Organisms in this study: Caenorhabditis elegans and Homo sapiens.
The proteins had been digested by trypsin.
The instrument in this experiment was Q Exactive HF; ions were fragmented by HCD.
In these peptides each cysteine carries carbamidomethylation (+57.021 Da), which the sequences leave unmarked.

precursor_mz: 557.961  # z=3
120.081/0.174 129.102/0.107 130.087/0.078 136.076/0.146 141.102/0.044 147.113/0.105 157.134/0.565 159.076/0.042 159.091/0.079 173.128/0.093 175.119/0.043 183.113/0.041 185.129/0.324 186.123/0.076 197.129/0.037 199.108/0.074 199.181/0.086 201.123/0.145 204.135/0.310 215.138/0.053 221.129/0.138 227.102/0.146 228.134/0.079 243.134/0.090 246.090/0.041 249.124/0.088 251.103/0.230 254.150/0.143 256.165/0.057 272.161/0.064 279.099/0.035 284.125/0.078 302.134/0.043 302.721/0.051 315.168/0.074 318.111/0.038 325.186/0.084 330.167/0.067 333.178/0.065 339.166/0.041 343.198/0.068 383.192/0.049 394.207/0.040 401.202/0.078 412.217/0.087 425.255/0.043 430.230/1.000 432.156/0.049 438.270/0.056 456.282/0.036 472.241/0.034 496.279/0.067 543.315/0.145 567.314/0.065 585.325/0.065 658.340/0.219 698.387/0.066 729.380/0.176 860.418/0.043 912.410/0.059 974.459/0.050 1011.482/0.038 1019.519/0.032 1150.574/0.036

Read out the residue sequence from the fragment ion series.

Since the precursor at m/z 557.961 has charge 3+, its neutral mass is 1670.861 Da.

y ladder from the C-terminus, baseline water + proton = 19.018:
y1 147.113: +128.095 = K
y2 204.135: +57.022 = G
y3 333.178: +129.043 = E
y4 430.230: +97.052 = P
y5 543.315: +113.085 = L/I
y6 658.340: +115.025 = D
y7 729.380: +71.040 = A
y8 860.418: +131.038 = M
y9 974.459: +114.041 = N
MH+ - last y ion: 697.41 = a stretch of undetermined residues

b ladder as read from the N-terminus, with a proton (1.007) as the base:
b2 185.129: +184.122 = a gap that fits A + L/I (order open)
b3 256.165: +71.036 = A
b4 343.198: +87.033 = S
b5 456.282: +113.084 = L/I
b6 585.325: +129.043 = E

Across the two ladders, b 585.325 to the complement of y 974.459: 113.09 = L/I

These singly charged ions give only part of the sequence: <gap 184.122>ASLELNMADLPEGK. I and L are not distinguished.

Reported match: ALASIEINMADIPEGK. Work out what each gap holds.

184.122 Da is AL, whose residues add up to 184.121.
The whole peptide comes to 1670.855 Da, against 1670.861 measured.

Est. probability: 99%
Identified fragments: 129.102 y1-H2O+ | 130.087 y1-NH3+ | 147.113 y1+ | 157.134 a2+ | 159.076 internal-AS | 173.128 internal-SI-CO | 183.113 internal-SI-H2O | 185.129 b2+ | 186.123 y2-H2O+ | 199.108 internal-PE-CO | 201.123 internal-SI | 204.135 y2+ | 215.138 internal-IE-CO | 227.102 internal-PE | 228.134 internal-IN | 243.134 internal-IE | 246.090 internal-NM | 256.165 b3+ | 272.161 y5++ | 284.125 internal-PEG | 315.168 y3-H2O+ | 318.111 internal-MAD | 325.186 b4-H2O+ | 330.167 internal-SIE | 333.178 y3+ | 343.198 b4+ | 401.202 internal-ASIE | 412.217 y4-H2O+ | 430.230 y4+ | 432.156 internal-NMAD | 438.270 b5-H2O+ | 456.282 b5+ | 543.315 y5+ | 567.314 b6-H2O+ | 585.325 b6+ | 658.340 y6+ | 729.380 y7+ | 860.418 y8+ | 974.459 y9+